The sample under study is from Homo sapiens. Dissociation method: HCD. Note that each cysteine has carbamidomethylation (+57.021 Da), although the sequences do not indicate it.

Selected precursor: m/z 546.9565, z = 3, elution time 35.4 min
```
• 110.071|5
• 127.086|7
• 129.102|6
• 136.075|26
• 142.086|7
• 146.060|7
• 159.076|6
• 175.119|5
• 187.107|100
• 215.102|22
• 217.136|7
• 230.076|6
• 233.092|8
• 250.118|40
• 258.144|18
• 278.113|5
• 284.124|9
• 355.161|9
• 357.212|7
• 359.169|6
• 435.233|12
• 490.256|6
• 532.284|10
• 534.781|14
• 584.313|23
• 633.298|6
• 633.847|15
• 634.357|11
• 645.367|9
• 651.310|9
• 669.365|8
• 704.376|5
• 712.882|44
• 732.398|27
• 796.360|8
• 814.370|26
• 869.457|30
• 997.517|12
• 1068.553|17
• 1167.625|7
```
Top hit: DVSAVVAQHSLTQQR, 99%
Formula: C68H115N23O24
Theoretical neutral mass: 1637.8485 Da
Explained intensity: 70%
Bond coverage: 11 of 14
Precursor neutral mass: 1637.848 Da
Residues whose order the peaks leave open: D1-V2, T12-Q14
Peak assignments: {"y(1)": 175.119, "y(4)": 532.284, "y(5)": 645.367, "y(6)": 732.398, "y(7)": 869.457, "y(7) 2+": 435.233, "y(8)": 997.517, "y(9)": 1068.553, "y(9) 2+": 534.781, "y(10)": 1167.625, "y(10) 2+": 584.313, "y(11) 2+": 633.847, "y(12) 2+": 669.365, "y(13) 2+": 712.882, "b(2)": 215.102, "y(8)-H2O 2+": 490.256, "y(13)-NH3 2+": 704.376, "b(3)-H2O": 284.124, "b(4)-H2O": 355.161, "a(2)": 187.107, "int SA": 159.076, "int VSA": 258.144, "int VSAV": 357.212, "immonium H": 110.071}